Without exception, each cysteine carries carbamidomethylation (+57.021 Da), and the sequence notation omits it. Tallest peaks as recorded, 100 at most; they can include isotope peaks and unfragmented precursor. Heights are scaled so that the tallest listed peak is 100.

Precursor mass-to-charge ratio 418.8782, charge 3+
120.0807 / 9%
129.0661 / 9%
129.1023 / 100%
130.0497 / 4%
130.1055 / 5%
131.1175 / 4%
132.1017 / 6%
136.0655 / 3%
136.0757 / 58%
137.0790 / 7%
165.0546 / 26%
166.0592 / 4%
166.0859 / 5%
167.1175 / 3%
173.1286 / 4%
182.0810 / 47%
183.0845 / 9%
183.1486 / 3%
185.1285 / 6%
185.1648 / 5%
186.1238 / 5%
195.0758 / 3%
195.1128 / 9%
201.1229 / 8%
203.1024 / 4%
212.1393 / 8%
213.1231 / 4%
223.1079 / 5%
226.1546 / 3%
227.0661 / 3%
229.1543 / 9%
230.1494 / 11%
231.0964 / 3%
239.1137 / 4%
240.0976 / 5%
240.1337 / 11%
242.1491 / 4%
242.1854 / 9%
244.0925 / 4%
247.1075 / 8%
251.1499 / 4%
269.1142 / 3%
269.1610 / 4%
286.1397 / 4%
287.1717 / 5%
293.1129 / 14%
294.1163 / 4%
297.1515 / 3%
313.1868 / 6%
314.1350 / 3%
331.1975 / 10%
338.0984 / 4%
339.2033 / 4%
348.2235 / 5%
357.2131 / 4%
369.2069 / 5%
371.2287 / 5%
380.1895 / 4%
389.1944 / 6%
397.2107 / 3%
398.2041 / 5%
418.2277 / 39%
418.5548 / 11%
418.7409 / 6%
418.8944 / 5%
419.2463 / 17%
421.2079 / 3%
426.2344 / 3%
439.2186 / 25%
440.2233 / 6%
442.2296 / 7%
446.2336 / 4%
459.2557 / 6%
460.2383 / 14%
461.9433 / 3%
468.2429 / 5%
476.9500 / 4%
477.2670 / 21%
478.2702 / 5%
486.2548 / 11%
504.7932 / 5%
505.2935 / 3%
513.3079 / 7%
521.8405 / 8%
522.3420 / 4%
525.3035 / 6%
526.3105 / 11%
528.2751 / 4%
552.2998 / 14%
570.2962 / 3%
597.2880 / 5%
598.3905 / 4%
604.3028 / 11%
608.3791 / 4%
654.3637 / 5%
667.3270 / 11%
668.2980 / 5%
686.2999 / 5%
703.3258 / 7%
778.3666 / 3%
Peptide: KTTEQDLKEY - 99%
PTMs: none
Molecular formula: C54H87N13O21
Monoisotopic mass: 1253.6139 Da
Matched intensity: 36%
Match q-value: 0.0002
Protein's organism: Homo sapiens
Measured neutral mass: 1253.613 Da
Residues the ladder does not order: K1-T2, K8-E9
Fragment matches: 136.0757 [Imm-Y] | 137.0790 [Imm-Y M+1] | 182.0810 [y1] | 183.0845 [y1 M+1] | 212.1393 [b2-H2O] | 213.1231 [b2-NH3] | 230.1494 [b2] | 286.1397 [b5-NH3 2+] | 293.1129 [y2-H2O] | 294.1163 [y2-H2O M+1] | 313.1868 [b3-H2O] | 331.1975 [b3] | 357.2131 [internal DLK] | 371.2287 [internal LKE] | 389.1944 [y6-H2O 2+] | 421.2079 [y3-H2O] | 439.2186 [y3] | 440.2233 [y3 M+1] | 442.2296 [b4-H2O] | 460.2383 [b4] | 486.2548 [internal DLKE] | 528.2751 [b9-H2O 2+] | 552.2998 [y4] | 667.3270 [y5] | 686.2999 [b6-NH3] | 703.3258 [b6] | 778.3666 [y6-NH3]

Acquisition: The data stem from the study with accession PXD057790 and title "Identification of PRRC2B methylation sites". The sample is from Homo sapiens. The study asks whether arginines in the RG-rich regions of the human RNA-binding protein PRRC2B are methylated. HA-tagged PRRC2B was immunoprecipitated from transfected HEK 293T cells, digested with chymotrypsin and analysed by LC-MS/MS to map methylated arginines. Recorded for this sample: strain: HEK 293T; extract: chymotrypsin digest. The digesting enzyme was chymotrypsin. How were the spectra acquired? On Q Exactive, using HCD.